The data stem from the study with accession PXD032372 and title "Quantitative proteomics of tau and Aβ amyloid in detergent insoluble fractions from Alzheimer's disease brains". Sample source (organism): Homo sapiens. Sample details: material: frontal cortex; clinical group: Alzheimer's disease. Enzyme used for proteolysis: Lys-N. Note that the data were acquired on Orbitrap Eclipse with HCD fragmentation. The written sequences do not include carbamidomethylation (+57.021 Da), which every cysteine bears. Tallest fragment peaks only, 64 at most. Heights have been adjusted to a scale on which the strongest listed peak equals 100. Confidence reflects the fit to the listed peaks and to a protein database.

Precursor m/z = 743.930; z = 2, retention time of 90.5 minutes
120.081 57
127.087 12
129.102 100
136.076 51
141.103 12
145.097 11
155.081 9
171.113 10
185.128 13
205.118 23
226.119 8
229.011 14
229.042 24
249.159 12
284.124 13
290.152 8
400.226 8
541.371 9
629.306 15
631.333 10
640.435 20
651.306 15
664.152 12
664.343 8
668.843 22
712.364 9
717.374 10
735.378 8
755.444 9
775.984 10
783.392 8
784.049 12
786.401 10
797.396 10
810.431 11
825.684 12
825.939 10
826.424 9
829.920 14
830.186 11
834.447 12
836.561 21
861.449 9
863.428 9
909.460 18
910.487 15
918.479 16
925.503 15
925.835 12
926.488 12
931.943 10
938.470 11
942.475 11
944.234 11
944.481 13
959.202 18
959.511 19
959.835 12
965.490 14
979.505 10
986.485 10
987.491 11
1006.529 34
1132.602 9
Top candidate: KLLSVVPVPEGYSV - fairly high
Modifications: none | Monoisotopic mass: 1485.8443 Da | Cleavages seen: 5 of 13 | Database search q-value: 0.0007 | Precursor neutral mass: 1485.845 Da | Order not shown by the fragments: K1-L3, S4-V5, P7-V8, P9-Y12, S13-V14
Matched peaks: imm Y at 136.08; y2 at 205.12; b5 at 541.37; b6 at 640.44; y6 at 651.31; b8 at 836.56; y11 at 1132.60